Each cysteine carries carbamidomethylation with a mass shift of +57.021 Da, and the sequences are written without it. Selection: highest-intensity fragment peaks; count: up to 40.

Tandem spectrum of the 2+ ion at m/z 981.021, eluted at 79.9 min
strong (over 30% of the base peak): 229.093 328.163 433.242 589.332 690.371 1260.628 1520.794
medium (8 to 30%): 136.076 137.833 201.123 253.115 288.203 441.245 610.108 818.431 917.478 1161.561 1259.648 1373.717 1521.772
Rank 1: NNVLFIVDEVQTGVGATGK
Est. probability: 99%
Modified residues: none
Elemental formula: C86H141N23O29
Bonds covered: 10 of 18
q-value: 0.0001
Protein: 4-aminobutyrate aminotransferase (ASPBRDRAFT_133004, A0A1L9UAE8)
Residues: 318-336
Organism: Aspergillus brasiliensis
Order not shown by the fragments: D8-V10, G13-V14, G15-K19
Fragment annotation:
433.242	y5
589.332	y7
690.371	y8
818.431	y9
1161.561	y12
1260.628	y13
1373.717	y14
1520.794	y15
229.093	b2
328.163	b3
441.245	b4

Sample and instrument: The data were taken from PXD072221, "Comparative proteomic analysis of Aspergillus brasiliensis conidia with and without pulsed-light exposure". In terms of species, the sample is from Aspergillus brasiliensis CBS 101740. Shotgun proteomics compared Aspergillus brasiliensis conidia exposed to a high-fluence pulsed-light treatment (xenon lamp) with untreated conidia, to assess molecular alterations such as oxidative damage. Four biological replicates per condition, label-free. Sample details: strain: CBS 101740; material: conidia; treatment: pulsed light; dose: 1.24 J/cm2. Enzymatic digestion was performed using trypsin. The measurements were made on Q Exactive HF.